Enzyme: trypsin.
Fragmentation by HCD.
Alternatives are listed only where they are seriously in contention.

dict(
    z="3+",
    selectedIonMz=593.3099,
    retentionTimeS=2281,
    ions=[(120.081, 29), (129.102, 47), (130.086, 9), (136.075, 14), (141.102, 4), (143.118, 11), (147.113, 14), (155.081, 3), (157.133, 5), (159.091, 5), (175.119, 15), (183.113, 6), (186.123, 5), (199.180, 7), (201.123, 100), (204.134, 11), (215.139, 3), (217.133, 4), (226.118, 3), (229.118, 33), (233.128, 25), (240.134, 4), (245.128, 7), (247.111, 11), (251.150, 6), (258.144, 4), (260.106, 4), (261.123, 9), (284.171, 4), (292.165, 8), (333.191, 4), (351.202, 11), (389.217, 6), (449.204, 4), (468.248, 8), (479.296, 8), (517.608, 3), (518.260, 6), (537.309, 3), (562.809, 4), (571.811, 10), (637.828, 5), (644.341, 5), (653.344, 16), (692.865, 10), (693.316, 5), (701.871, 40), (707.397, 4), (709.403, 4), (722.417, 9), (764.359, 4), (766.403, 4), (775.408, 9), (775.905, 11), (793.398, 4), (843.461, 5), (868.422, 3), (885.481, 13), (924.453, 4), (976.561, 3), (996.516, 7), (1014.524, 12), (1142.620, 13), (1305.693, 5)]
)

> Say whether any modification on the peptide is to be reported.
Modifications to report: none.

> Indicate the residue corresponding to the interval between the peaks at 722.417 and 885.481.
Observed 163.064, residue mass 163.063, matched to tyrosine (Y).

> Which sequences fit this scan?
#1 DLFPYKEYKDKFGK | almost certain

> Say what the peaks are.
120.081 (F immonium) | 129.102 (y1-H2O) | 130.086 (y1-NH3) | 136.075 (Y immonium) | 147.113 (y1) | 186.123 (y2-H2O) | 201.123 (a2) | 204.134 (y2) | 217.133 (int FP-CO) | 229.118 (b2) | 233.128 (int PY-CO) | 240.134 (int KE-H2O) | 245.128 (int FP) | 258.144 (int KE) | 261.123 (int PY) | 292.165 (int YK) | 333.191 (y3-H2O) | 351.202 (y3) | 389.217 (int PYK) | 468.248 (y11+++) | 479.296 (y4) | 518.260 (int PYKE) | 562.809 (y9-H2O++) | 571.811 (y9++) | 644.341 (y10-H2O++) | 653.344 (y10++) | 692.865 (y11-H2O++) | 701.871 (y11++) | 722.417 (y6) | 766.403 (y12-H2O++) | 775.408 (y12++) | 775.905 (y12++ 13C) | 885.481 (y7) | 996.516 (y8-H2O) | 1014.524 (y8) | 1142.620 (y9)